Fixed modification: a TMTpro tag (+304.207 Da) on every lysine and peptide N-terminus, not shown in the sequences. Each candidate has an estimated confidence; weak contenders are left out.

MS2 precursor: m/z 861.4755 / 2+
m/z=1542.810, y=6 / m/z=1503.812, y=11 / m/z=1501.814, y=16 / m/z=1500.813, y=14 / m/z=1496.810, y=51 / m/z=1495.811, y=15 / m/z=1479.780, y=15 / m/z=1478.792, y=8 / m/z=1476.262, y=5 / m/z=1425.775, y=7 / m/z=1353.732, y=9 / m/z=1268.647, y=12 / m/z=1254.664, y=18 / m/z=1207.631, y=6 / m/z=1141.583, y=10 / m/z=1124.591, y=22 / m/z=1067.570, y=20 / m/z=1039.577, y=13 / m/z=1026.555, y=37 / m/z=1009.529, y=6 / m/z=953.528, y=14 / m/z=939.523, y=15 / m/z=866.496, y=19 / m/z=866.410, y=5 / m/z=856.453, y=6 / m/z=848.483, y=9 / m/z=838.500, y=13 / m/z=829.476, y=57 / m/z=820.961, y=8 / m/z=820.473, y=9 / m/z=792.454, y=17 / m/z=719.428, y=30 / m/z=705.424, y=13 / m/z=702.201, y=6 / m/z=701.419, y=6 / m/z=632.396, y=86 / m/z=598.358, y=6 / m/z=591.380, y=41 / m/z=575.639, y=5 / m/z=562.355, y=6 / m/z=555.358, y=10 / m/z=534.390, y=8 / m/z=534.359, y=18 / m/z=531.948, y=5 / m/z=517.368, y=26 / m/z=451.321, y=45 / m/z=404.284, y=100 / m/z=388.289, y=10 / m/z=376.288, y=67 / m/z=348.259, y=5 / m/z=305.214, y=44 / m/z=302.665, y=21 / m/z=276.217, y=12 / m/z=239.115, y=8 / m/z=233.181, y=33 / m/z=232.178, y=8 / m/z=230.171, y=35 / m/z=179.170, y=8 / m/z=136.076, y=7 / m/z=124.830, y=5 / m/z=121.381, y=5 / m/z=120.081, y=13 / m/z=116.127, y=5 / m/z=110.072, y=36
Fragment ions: 451.321 [y1 +K], 598.358 [y2 +M(ox)], 856.453 [y5 +SNG], 404.284 [b1 +V], 517.368 [b2 +L], 632.396 [b3 +D], 719.428 [b4 +S], 866.496 [b5 +F], 953.528 [b6 +S], 1067.570 [b7 +N], 1124.591 [b8 +G], 534.359 [y2-CH4SO], 591.380 [y3-CH4SO], 705.424 [y4-CH4SO], 792.454 [y5-CH4SO], 939.523 [y6-CH4SO], 1026.555 [y7-CH4SO], 1141.583 [y8-CH4SO], 1254.664 [y9-CH4SO], 701.419 [b4-H2O], 848.483 [b5-H2O], 1207.631 [b9-CH4SO], 376.288 [a1], 838.500 [a5], 1039.577 [a7], 829.476 [precursor-CH4SO++], 120.081 [imm F], 305.214 [cleaved tag]
Assignment: VLDSFSNGM(ox)K
Certainty: 99%
Formula: C63[13C]14H126N14[15N]4O23S | Theoretical neutral mass: 1720.9315 Da | Precursor error: +2.9 ppm | Intensity explained: 64% | Bond coverage: 9 of 9 | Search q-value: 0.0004 | Source protein: Hemoglobin subunit beta (HBB, P02070) | Position in protein: 66-75 | Organism: Bos taurus | Measured neutral mass: 1720.936 Da | Order not fixed by the main ion series: none

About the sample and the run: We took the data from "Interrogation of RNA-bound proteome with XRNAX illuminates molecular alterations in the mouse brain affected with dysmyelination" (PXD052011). The sample was prepared from Mus musculus. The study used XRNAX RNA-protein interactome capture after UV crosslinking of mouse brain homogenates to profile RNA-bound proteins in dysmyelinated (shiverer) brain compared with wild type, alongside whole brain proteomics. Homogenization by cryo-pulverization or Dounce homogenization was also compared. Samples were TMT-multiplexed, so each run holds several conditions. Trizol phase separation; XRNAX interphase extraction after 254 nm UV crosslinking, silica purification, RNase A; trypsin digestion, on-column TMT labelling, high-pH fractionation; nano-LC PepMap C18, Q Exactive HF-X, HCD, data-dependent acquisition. Sample conditions: material: whole brain. Peptides were generated by digestion with trypsin. MS instrument: Q Exactive HF-X | fragmentation: HCD.